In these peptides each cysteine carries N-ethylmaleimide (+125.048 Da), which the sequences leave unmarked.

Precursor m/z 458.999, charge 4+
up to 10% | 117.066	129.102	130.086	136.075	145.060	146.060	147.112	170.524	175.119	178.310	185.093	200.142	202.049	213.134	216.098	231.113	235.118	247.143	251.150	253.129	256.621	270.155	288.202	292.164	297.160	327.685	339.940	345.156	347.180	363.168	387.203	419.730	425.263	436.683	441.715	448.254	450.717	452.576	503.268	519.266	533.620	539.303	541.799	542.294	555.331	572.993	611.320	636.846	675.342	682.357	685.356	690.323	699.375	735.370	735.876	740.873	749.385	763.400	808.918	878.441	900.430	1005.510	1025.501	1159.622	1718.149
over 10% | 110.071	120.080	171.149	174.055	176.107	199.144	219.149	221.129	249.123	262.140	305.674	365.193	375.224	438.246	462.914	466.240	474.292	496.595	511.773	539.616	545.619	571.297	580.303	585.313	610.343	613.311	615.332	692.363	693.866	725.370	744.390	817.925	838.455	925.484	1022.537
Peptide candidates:
  VVFTNLHPSLDANHLR (prob. 0.99)
PTMs: none; Formula: C82H129N25O23; Matched intensity: 72%; Bonds covered: 14 of 15
Peak annotations:
ion	m/z
y1	175.119
y2	288.202
y3	425.263
y3^2	213.134
y4	539.303
y4^2	270.155
y5	610.343
y5^2	305.674
y6	725.370
y7	838.455
y7^2	419.730
y8	925.484
y9	1022.537
y9^2	511.773
y10^2	580.303
y10^3	387.203
y11^2	636.846
y12^2	693.866
y12^3	462.914
y13^2	744.390
y13^3	496.595
y14^2	817.925
y14^3	545.619
b2	199.144
y5-NH3^2	297.160
y9-NH3	1005.510
y10-H2O^2	571.297
y12-NH3^2	685.356
y13-NH3^2	735.876
y14-H2O^2	808.918
a2	171.149
internal-PS	185.093
internal-TN	216.098
internal-VF-CO	219.149
internal-FT-CO	221.129
internal-FT-H2O	231.113
internal-HP	235.118
internal-VF	247.143
internal-FT	249.123
internal-LH	251.150
internal-FTN-H2O	345.156
internal-FTN	363.168
internal-NLH	365.193
internal-TNLH	466.240
immonium H	110.071
immonium F	120.080

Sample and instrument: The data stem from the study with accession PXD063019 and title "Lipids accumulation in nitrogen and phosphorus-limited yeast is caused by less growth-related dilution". The study covers Yarrowia lipolytica and Rhodotorula toruloides. Conditions of this sample: strain: IFO0880; material: cells; method: label-free data-dependent acquisition, Orbitrap Fusion Lumos. Cleavage enzyme: trypsin. Precursors were fragmented using HCD.